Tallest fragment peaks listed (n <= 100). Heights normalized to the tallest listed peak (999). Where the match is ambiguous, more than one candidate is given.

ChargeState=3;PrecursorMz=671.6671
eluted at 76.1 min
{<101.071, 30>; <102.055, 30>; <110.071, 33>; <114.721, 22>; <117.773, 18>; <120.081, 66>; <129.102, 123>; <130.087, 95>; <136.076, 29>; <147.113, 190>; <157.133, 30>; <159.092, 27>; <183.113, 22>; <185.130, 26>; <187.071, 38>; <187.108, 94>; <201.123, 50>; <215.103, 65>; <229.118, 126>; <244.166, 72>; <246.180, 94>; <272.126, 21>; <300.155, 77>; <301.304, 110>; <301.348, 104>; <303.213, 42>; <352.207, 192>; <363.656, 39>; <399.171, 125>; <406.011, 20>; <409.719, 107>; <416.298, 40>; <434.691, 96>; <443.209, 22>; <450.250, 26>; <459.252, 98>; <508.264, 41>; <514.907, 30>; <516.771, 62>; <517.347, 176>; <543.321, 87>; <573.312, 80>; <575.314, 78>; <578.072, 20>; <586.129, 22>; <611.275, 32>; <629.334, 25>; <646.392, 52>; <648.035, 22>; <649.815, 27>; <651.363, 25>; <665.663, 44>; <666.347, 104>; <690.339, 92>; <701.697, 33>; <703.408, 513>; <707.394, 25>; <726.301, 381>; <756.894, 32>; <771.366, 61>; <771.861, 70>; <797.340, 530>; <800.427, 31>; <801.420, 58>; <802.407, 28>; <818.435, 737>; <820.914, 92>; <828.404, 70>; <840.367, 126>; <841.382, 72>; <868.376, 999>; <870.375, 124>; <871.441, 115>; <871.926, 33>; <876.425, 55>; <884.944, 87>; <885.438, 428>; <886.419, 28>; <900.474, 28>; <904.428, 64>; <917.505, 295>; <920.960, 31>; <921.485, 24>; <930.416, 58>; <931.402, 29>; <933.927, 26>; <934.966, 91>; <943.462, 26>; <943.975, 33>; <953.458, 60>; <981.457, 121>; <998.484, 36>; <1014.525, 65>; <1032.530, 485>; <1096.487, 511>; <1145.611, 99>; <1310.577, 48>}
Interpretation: RGFFCDAALDVDGETLRK 0.99
Elemental formula: C87H137N25O28S; Calculated monoisotopic mass: 2011.9786 Da; Mass error: +0.5 ppm; Bond coverage: 14 of 17; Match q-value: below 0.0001; Source protein: Intercellular adhesion molecule 5 (Icam5, Q60625); Order not shown by the fragments: R1-F4
Peak annotations: y1 = 147.113, y2 = 303.213, y3 = 416.298, y4 = 517.347, y5 = 646.392, y6 = 703.408, y6++ = 352.207, y7 = 818.435, y7++ = 409.719, y8 = 917.505, y8++ = 459.252, y9 = 1032.530, y9++ = 516.771, y10 = 1145.611, y10++ = 573.312, b4 = 508.264, b5 = 611.275, b6 = 726.301, b6++ = 363.656, b7 = 797.340, b7++ = 399.171, b8 = 868.376, b8++ = 434.691, b9 = 981.457, b10 = 1096.487, b12 = 1310.577, b17++ = 933.927, y1-H2O = 129.102, y1-NH3 = 130.087, y7-H2O = 800.427, y7-NH3 = 801.420, y8-NH3 = 900.474, y8-H2O++ = 450.250, y9-H2O = 1014.525, a9 = 953.458, precursor-H2O+++ = 665.663, int AL-CO = 157.133, int AL = 185.130, int DA = 187.071, int DV-CO = 187.108, int LD-CO = 201.123, int DV = 215.103, int LD = 229.118, int VDG = 272.126, int ALD = 300.155, imm E = 102.055, imm F = 120.081

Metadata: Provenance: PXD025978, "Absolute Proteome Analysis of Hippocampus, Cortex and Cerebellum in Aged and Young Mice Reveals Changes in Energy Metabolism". Material from Mus musculus was analysed. The sample was digested using trypsin. Instrument = Q Exactive HF; fragmentation = HCD.